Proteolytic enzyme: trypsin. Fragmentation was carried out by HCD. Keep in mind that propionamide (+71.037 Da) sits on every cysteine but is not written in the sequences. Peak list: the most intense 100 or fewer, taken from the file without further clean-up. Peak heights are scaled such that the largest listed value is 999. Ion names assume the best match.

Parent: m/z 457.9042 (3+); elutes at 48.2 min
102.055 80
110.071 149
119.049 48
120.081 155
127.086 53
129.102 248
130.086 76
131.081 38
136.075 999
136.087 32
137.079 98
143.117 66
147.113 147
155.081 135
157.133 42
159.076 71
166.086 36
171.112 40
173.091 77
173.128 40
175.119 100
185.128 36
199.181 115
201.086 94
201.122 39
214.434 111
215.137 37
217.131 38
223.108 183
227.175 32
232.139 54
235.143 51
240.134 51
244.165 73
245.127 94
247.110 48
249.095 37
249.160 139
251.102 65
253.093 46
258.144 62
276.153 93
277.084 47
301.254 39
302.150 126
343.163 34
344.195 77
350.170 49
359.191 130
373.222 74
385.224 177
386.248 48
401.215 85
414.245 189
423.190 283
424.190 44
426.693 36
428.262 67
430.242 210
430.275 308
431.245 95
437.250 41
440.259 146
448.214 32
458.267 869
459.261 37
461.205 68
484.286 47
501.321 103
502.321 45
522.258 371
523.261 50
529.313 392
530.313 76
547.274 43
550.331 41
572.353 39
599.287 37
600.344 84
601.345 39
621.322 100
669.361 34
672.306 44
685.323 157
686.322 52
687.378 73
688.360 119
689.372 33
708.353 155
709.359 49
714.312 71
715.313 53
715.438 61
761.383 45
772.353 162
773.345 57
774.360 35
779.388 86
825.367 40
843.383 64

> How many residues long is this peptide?
Residue count: 12.

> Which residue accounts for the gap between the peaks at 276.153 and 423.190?
The gap equals 147.037 and corresponds to methionine (M) with oxidation, which has a residue mass of 147.035.

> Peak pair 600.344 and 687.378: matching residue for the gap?
Gap 87.034: serine (S), residue mass 87.032.

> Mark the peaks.
147.113 [y(1) +K]; 276.153 [y(2) +E]; 423.190 [y(3) +M[Oxidation]]; 522.258 [y(4) +V]; 685.323 [y(5) +Y]; 343.163 [y(5)++]; 772.353 [y(6) +S]; 843.383 [y(7) +A]; 430.242 [b(4)]; 529.313 [b(5) +V]; 600.344 [b(6) +A]; 687.378 [b(7) +S]; 344.195 [b(7)++]; 129.102 [y(1)-H2O]; 130.086 [y(1)-NH3]; 258.144 [y(2)-H2O]; 359.191 [y(3)-CH4SO]; 621.322 [y(5)-CH4SO]; 708.353 [y(6)-CH4SO]; 779.388 [y(7)-CH4SO]; 825.367 [y(7)-H2O]; 669.361 [b(7)-H2O]; 501.321 [a(5)]; 572.353 [a(6)]; 302.150 [internal GPF]; 350.170 [internal SYV]; 401.215 [internal GPFV]; 102.055 [E immonium]; 120.081 [F immonium]; 136.075 [Y immonium]; 137.079 [Y immonium 13C]; 424.190 [y(3) 13C]; 431.245 [b(4) 13C]; 502.321 [a(5) 13C]; 523.261 [y(4) 13C]; 530.313 [b(5) 13C]; 601.345 [b(6) 13C]; 686.322 [y(5) 13C]; 709.359 [y(6)-CH4SO 13C]

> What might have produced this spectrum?
KGPFVASYVM[Oxidation]EK (0.99)

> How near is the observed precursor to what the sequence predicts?
Against the calculated m/z of 457.9041, the error is +0.3 ppm.

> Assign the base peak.
The peak at m/z 136.075 is the ion Y immonium, which here means the immonium ion of tyrosine.